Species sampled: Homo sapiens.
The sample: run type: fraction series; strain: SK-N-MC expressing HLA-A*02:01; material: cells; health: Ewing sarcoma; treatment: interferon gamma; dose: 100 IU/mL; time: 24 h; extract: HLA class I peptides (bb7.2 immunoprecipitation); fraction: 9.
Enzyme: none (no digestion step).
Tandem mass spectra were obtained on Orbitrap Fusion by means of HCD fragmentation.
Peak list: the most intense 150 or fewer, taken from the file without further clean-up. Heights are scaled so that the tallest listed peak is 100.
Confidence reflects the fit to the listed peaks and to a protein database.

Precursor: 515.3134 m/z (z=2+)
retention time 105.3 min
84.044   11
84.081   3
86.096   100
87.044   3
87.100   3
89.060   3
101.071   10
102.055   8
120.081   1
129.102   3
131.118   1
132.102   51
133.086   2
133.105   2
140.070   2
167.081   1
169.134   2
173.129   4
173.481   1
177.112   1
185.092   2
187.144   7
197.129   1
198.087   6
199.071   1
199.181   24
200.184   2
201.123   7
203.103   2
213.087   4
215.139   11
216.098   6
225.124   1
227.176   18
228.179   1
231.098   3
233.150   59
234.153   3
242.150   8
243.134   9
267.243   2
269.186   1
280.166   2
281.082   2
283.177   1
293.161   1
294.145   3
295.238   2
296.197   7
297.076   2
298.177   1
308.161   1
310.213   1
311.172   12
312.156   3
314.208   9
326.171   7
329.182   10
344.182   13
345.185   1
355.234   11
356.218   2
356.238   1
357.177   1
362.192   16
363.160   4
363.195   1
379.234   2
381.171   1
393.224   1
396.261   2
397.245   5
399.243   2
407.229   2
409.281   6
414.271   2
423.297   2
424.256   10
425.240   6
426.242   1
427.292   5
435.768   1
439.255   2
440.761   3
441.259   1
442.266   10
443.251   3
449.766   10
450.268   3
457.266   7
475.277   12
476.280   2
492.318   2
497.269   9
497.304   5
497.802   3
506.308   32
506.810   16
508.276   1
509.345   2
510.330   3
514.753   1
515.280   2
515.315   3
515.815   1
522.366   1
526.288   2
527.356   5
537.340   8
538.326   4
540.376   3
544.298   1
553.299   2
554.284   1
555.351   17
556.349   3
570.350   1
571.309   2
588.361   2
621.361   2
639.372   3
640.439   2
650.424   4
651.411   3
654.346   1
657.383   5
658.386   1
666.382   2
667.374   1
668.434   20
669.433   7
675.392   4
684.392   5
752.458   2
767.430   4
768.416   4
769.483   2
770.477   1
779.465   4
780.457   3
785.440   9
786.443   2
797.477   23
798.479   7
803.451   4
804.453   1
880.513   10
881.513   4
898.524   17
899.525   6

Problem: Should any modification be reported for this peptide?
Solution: No, none.

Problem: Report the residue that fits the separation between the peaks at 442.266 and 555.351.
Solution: The residue mass of leucine or isoleucine (L/I) is 113.084, which matches the gap of 113.085.

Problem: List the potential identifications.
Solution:
#1 ILQSLLETL (0.99)

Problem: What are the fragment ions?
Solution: 84.04 = immonium E-H2O, 86.10 = immonium L/I, 87.10 = immonium L/I+i, 101.07 = immonium Q, 102.06 = immonium E, 132.10 = y1, 133.11 = y1+i, 173.13 = internal SL-CO, 198.09 = internal QS-H2O, 199.18 = a2, 200.18 = a2+i, 201.12 = internal SL, 203.10 = internal ET-CO, 213.09 = internal ET-H2O, 215.14 = y2-H2O, 216.10 = internal QS, 225.12 = internal LE-H2O, 227.18 = b2, 228.18 = b2+i, 231.10 = internal ET, 233.15 = y2, 234.15 = y2+i, 242.15 = internal LQ, 243.13 = internal LE, 296.20 = internal SLL-H2O, 311.17 = internal LQS-H2O, 314.21 = internal SLL, 329.18 = internal LQS, 344.18 = y3-H2O, 345.19 = y3-H2O+i, 355.23 = b3, 356.22 = internal LLE, 356.24 = b3+i, 362.19 = y3, 363.20 = y3+i, 414.27 = a4, 424.26 = b4-H2O, 425.24 = b4-NH3, 426.24 = b4-NH3+i, 442.27 = b4, 443.25 = internal SLLE, 457.27 = y4-H2O, 475.28 = y4, 476.28 = y4+i, 506.31 = p-H2O²⁺, 506.81 = p-H2O²⁺+i, 515.32 = p²⁺, 515.82 = p²⁺+i, 527.36 = a5, 537.34 = b5-H2O, 538.33 = b5-NH3, 555.35 = b5, 556.35 = b5+i, 570.35 = y5-H2O, 588.36 = y5, 640.44 = a6, 650.42 = b6-H2O, 651.41 = b6-NH3, 657.38 = y6-H2O, 658.39 = y6-H2O+i, 668.43 = b6, 669.43 = b6+i, 675.39 = y6, 769.48 = a7, 779.47 = b7-H2O, 780.46 = b7-NH3, 785.44 = y7-H2O, 786.44 = y7-H2O+i, 797.48 = b7, 798.48 = b7+i, 803.45 = y7, 804.45 = y7+i, 880.51 = b8-H2O, 881.51 = b8-H2O+i, 898.52 = b8, 899.53 = b8+i

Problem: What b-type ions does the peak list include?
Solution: b2, b3, b4, b5, b6, b7 and b8.